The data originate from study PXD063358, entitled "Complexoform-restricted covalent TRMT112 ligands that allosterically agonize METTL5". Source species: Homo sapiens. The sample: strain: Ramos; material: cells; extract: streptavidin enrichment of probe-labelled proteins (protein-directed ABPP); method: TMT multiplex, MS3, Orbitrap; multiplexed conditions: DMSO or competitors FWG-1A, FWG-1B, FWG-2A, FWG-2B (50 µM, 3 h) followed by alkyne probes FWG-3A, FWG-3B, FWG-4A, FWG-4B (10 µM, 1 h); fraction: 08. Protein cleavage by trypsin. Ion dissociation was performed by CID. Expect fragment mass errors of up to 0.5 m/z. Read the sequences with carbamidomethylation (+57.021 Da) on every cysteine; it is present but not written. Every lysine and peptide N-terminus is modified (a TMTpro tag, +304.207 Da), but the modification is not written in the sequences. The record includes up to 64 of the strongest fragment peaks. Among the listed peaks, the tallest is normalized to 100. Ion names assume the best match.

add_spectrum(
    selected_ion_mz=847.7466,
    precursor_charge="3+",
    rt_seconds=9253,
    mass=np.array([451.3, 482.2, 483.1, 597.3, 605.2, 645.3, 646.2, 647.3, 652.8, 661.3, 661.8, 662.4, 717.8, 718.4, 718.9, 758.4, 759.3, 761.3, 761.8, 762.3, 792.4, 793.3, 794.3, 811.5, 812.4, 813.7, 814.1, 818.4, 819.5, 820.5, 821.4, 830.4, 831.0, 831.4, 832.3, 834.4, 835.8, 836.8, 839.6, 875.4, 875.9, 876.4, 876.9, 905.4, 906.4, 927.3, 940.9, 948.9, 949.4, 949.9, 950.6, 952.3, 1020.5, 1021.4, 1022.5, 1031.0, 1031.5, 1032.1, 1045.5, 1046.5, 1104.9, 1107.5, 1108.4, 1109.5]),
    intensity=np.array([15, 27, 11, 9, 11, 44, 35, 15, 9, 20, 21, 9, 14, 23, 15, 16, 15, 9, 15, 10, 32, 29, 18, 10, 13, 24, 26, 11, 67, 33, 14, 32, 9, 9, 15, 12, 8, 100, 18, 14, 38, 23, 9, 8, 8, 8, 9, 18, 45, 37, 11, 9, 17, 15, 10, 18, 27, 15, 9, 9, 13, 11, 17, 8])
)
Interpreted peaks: y_3 at 482.2, y_3+i at 483.1, y_4 at 645.3, b_9(2+) at 661.3, b_10(2+) at 717.8, b_4 at 718.4, y_5 at 792.4, b_5 at 819.5, b_5+i at 820.5, b_13(2+) at 875.9, y_6 at 905.4, b_14(2+) at 949.4, y_7 at 1020.5, b_7 at 1045.5, y_8 at 1107.5
Peptide matches:
#1 ALDNTPEFELSDIFYFCR | 0.99
Elemental formula: C110[13C]7H170N24[15N]2O35S | Calculated mass: 2540.2218 Da | Intensity explained: 32% | Backbone bonds with an ion: 10 of 17 | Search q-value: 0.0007 | Protein match: Glycerol-3-phosphate acyltransferase 4 (GPAT4, Q86UL3) | Protein positions: 103-120 | Taxon: Homo sapiens | Measured neutral mass: 2540.218 Da